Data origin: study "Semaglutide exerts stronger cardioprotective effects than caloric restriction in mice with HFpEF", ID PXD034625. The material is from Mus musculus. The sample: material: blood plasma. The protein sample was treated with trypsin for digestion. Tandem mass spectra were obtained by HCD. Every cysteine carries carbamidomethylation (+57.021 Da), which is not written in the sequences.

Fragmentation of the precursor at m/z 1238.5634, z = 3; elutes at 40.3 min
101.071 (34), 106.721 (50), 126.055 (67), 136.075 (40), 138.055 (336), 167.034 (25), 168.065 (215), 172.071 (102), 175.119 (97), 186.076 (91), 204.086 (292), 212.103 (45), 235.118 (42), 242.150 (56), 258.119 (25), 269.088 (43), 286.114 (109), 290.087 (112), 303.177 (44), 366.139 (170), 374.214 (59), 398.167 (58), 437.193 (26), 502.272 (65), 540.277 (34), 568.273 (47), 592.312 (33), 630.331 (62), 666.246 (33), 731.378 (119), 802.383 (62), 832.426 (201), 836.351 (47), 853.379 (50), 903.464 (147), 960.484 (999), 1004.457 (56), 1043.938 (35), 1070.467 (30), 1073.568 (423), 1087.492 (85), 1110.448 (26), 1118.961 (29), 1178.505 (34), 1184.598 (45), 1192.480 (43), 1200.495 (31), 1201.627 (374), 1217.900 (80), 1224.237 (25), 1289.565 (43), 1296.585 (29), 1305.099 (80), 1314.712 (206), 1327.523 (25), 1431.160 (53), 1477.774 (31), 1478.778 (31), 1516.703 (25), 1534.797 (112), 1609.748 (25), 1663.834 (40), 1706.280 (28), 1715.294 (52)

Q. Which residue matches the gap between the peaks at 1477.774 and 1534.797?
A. The step is 57.023; glycine (G) has residue mass 57.021 and matches it.

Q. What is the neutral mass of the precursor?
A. It is 3712.668 Da, since (m/z − 1.00728) × 3 gives that value.

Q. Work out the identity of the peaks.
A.
101.07 Imm-Q
136.08 Imm-Y
172.07 b(2)
175.12 y(1)
212.10 internal NP
235.12 internal PH
242.15 internal LQ
258.12 a(3)
269.09 b(3)-NH3
286.11 b(3)
303.18 y(2)
366.14 b(4)-NH3
374.21 y(3)
398.17 internal PNGE
437.19 internal PHW(ox)
502.27 y(4)
568.27 internal PNGEGL
592.31 y(11)-H2O^2
630.33 y(5)
666.25 b(7)-NH3
731.38 y(6)
832.43 y(7)
836.35 b(9)-NH3
853.38 b(9)
903.46 y(8)
960.48 y(9)
1070.47 b(11)-NH3
1073.57 y(10)
1087.49 b(11)
1110.45 b(20)-NH3^2
1118.96 b(20)^2
1184.60 y(11)-NH3
1200.50 b(21)^2
1201.63 y(11)
1289.57 b(12)
1305.10 y(22)-H2O^2
1314.71 y(12)
1431.16 y(24)^2
1477.77 y(13)
1478.78 y(13) isotope
1534.80 y(14)
1663.83 y(15)

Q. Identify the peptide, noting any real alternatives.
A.
1. NGNPNGEGLPHW(ox)PEYDEQEGYLQIGATTQQAQR | strong, 85%

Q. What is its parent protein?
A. Carboxylesterase 1C (Ces1c, P23953), residues 493 to 525.